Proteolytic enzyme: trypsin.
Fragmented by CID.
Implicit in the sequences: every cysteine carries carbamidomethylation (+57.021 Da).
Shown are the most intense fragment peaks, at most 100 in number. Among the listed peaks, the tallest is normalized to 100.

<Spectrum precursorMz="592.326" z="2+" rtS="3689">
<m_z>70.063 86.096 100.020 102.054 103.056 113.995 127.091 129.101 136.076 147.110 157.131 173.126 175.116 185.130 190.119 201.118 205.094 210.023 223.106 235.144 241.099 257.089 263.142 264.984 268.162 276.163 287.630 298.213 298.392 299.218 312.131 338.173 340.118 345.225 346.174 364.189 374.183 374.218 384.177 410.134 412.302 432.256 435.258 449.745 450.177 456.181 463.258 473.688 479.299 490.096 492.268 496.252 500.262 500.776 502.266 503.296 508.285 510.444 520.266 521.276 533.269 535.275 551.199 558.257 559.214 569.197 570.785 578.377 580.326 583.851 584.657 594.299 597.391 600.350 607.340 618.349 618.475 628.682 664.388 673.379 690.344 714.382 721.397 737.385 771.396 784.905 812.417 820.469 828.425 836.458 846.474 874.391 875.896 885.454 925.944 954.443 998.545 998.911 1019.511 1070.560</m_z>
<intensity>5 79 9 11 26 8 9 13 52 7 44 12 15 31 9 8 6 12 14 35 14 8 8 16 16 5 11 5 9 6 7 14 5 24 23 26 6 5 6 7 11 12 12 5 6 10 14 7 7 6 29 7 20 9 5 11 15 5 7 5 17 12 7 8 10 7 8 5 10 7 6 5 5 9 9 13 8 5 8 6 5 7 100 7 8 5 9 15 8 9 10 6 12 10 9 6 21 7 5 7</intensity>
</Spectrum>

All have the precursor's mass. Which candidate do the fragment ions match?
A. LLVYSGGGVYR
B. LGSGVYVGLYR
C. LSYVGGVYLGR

Answer: C (LSYVGGVYLGR). Per candidate, the matched b and y ions number 3 for A, 4 for B and 11 for C.

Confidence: secure, 99%
Fragment annotation: 86.096 = imm. L/I; 136.076 = imm. Y; 173.126 = a2; 175.116 = y1; 345.225 = y3; 346.174 = b3-H2O; 364.189 = b3; 435.258 = a4; 463.258 = b4; 492.268 = y9²⁺; 502.266 = b5-H2O; 508.285 = y4; 520.266 = b5; 664.388 = y6; 721.397 = y7; 820.469 = y8; 1070.560 = y10
Likely interfering peptide: ALLGNNPAWVK (2+, m/z 591.84): 185.130 = b2; 298.213 = b3; 432.256 = y3; 503.296 = y4; 600.350 = y5; 885.454 = y8; 998.545 = y9